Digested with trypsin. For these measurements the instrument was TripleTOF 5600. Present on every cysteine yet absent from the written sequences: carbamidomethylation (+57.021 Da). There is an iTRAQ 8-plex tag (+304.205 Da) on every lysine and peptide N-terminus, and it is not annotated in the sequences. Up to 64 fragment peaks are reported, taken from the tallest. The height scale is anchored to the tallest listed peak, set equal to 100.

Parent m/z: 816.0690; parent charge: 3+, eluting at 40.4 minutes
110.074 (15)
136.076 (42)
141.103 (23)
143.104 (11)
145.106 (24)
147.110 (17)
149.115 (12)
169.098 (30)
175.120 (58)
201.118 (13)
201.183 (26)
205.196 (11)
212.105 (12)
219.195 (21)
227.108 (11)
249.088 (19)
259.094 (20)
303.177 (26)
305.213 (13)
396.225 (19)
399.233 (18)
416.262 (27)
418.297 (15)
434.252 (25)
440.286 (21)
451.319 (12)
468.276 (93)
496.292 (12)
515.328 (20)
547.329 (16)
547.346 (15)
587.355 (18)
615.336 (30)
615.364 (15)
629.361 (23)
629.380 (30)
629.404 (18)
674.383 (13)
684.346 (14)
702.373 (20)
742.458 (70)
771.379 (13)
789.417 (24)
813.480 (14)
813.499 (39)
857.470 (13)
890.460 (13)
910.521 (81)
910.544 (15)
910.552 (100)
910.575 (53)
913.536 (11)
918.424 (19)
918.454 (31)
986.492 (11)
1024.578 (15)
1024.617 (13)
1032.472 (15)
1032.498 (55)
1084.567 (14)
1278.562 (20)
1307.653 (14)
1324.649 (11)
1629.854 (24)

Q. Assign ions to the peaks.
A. 136.076 -> Y immonium | 141.103 -> int. PA-CO | 169.098 -> int. PA | 175.120 -> y1+ | 303.177 -> y2+ | 305.213 -> cleaved tag | 396.225 -> int. NPAL | 399.233 -> y3-NH3+ | 416.262 -> y3+ | 440.286 -> a1+ | 468.276 -> b1+ | 515.328 -> y4+ | 587.355 -> a2+ | 615.336 -> b2+ | 629.380 -> y5+ | 674.383 -> a3+ | 702.373 -> b3+ | 742.458 -> y6+ | 789.417 -> b4+ | 813.499 -> y7+ | 890.460 -> a5+ | 910.544 -> y8+ | 918.454 -> b5+ | 1024.578 -> y9+ | 1032.498 -> b6+ | 1278.562 -> b8+

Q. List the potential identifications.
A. YFSSENMDGSNPALNVLQR
Confidence: very strong, 99%
Alternatives: nothing close

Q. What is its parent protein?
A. E3 ubiquitin-protein ligase (TRIP12, A0ABI8AB82), residues 1180 to 1198.

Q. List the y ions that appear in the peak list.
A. y1, y2, y3, y4, y5, y6, y7, y8 and y9.

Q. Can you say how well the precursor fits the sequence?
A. The mass error is -2.0 ppm, as the calculated m/z is 816.0707.

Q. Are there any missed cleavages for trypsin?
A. None.